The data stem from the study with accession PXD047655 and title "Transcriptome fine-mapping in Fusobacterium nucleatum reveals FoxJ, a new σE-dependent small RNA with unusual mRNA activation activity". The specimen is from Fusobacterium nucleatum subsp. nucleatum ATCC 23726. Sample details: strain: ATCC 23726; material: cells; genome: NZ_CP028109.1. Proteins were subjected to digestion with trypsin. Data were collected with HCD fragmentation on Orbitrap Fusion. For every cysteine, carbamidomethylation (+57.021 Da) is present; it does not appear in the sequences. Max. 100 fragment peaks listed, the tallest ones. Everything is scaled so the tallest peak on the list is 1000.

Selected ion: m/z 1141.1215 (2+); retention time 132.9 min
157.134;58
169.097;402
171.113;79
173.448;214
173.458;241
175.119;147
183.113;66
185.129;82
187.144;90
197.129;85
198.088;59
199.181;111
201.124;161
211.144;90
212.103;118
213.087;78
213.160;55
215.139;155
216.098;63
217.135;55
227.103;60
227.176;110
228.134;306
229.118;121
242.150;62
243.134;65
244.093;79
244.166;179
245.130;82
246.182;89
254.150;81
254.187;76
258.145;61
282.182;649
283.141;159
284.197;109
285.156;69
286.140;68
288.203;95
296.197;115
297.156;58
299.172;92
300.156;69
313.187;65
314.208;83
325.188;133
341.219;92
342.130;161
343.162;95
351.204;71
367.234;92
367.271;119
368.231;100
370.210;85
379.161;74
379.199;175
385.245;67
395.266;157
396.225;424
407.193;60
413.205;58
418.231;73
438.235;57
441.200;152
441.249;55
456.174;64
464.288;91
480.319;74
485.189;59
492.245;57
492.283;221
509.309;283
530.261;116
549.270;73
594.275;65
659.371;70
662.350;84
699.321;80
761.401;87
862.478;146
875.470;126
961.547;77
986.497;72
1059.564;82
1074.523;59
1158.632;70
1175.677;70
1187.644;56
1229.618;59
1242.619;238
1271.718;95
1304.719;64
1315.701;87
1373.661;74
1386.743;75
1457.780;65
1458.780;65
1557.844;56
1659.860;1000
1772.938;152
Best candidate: LNPAIIPEEETLVAIFNEIR (confident)
PTMs: none; Explained intensity: 41%; Bond coverage: 11 of 19; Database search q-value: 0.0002; Organism: Fusobacterium nucleatum; Precursor neutral mass: 2280.228 Da; Residues whose order the peaks leave open: L1-N2, P7-E9, T11-L12, A14-E18
Labelled peaks: y1 175.119 | b2 228.134 | PAI internal 282.182 | NPA internal 283.141 | LVA internal 284.197 | y2 288.203 | TLV-H2O internal 296.197 | TLV internal 314.208 | b3 325.188 | a4 368.231 | b4-NH3 379.199 | TLVA internal 385.245 | PAII internal 395.266 | b4 396.225 | PEEE internal 485.189 | b5-NH3 492.283 | b5 509.309 | PEEETL internal 699.321 | y7 862.478 | y8 961.547 | y10 1175.677 | y11 1304.719 | y14 1659.860 | y15 1772.938